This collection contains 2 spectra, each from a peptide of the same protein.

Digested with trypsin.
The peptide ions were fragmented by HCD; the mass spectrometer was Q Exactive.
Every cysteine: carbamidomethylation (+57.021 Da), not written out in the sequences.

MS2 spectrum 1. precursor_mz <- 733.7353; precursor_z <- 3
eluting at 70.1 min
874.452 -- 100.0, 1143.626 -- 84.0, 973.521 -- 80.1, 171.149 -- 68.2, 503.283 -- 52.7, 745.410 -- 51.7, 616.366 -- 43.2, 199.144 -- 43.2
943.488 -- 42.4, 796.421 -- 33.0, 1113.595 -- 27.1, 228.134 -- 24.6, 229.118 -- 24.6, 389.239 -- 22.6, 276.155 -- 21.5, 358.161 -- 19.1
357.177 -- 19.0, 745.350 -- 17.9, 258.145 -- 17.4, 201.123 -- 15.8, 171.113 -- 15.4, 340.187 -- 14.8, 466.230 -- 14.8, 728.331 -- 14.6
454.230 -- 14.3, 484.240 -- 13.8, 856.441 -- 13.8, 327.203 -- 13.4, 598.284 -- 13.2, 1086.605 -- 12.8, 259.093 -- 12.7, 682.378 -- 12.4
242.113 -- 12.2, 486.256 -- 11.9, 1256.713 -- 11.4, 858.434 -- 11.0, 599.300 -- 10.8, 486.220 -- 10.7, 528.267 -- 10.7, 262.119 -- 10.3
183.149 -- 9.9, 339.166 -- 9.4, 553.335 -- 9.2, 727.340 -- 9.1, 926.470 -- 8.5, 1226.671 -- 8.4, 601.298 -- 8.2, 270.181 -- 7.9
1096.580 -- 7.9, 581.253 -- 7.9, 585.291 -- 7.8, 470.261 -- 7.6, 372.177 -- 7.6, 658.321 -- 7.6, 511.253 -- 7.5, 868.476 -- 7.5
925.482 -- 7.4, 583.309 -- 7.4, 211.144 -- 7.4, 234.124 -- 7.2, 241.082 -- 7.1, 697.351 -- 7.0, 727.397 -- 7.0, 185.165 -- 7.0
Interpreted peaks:
- y2 +EK, 276.155
- y3 +L, 389.239
- y4 +N, 503.283
- y5 +I, 616.366
- y6 +E, 745.410
- y7 +E, 874.452
- y8 +V, 973.521
- y9 +I, 1086.605
- y10 +G, 1143.626
- y11 +I, 1256.713
- b2 +VV, 199.144
- b6, 553.335
- b7 +E, 682.378
- b8 +N, 796.421
- b9 +F, 943.488
- b11 +IG, 1113.595
- b12 +I, 1226.671
- y2-H2O, 258.145
- y4-NH3, 486.256
- y6-H2O, 727.397
- y7-H2O, 856.441
- b9-H2O, 925.482
- b9-NH3, 926.470
- a2, 171.149
- internal-IG, 171.113
- internal-PL-CO, 183.149
- internal-VE-CO, 201.123
- internal-PL, 211.144
- internal-IN, 228.134
- internal-VE, 229.118
- internal-NF-CO, 234.124
- internal-EE-H2O, 241.082
- internal-SGP, 242.113
- internal-EE, 259.093
- internal-NF, 262.119
- internal-GIV, 270.181
- internal-LEN-H2O, 339.166
- internal-PLE, 340.187
- internal-LEN, 357.177
- internal-VEE, 358.161
- internal-EEI, 372.177
- internal-PLEN, 454.230
- internal-EINL, 470.261
- internal-EEIN, 486.220
- internal-PLENF, 601.298
Candidates, best first:
- VVSGPLENFIGIVEEINLEK (confidence 0.99)

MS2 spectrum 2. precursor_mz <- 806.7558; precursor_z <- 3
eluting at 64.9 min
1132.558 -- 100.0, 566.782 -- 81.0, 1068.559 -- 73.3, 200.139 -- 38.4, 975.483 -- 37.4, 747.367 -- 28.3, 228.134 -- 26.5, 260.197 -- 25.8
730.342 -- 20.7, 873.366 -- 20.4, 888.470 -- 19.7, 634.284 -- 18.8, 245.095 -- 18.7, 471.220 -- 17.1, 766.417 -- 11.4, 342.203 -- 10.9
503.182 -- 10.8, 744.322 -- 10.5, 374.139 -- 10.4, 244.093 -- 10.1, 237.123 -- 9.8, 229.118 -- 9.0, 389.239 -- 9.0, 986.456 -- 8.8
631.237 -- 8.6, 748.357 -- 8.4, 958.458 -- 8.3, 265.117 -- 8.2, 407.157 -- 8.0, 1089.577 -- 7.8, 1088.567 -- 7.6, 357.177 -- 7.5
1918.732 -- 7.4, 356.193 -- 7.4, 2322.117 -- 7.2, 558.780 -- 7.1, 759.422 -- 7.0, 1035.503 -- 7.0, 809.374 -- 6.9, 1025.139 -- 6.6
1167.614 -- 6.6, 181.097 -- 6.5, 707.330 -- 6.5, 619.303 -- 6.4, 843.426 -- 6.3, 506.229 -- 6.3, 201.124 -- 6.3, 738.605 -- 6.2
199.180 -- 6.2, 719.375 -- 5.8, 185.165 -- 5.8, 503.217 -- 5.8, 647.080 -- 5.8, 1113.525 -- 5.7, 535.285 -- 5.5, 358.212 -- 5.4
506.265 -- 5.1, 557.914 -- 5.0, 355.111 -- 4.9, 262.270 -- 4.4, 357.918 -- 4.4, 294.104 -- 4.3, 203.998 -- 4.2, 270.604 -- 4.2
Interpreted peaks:
- y2 +IK, 260.197
- y3 +E, 389.239
- y6 +EQI, 759.422
- y7 +E, 888.470
- y8 +M[+15.9949], 1035.503
- y9 +P, 1132.558
- y9²⁺, 566.782
- b2 +NL, 228.134
- b3 +Q, 356.193
- b4 +D, 471.220
- b5 +Y, 634.284
- b6 +I, 747.367
- b8 +LD, 975.483
- b9 +I, 1088.567
- y9-CH4SO, 1068.559
- b6-NH3, 730.342
- b7-NH3, 843.426
- b8-NH3, 958.458
- a2, 200.139
- a6, 719.375
- internal-LD-CO, 201.124
- internal-LD, 229.118
- internal-QD, 244.093
- internal-PM[+15.9949], 245.095
- internal-ILD, 342.203
- internal-LQD, 357.177
- internal-PM[+15.9949]E, 374.139
- internal-QDY, 407.157
- internal-PM[+15.9949]EE, 503.182
- internal-PM[+15.9949]EEQ, 631.237
- internal-PM[+15.9949]EEQI, 744.322
- b9 13C, 1089.577
Candidates, best first:
- NLQDYILDIVVPM[+15.9949]EEQIEIK (confidence 0.99)

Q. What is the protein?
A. Transcription termination/antitermination protein NusG (nusG, A3DIY9, Acetivibrio thermocellus).

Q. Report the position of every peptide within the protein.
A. NLQDYILDIVVPMEEQIEIK (37-56), VVSGPLENFIGIVEEINLEK (132-151).

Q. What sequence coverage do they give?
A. Out of 177 residues, 40; that is 23%.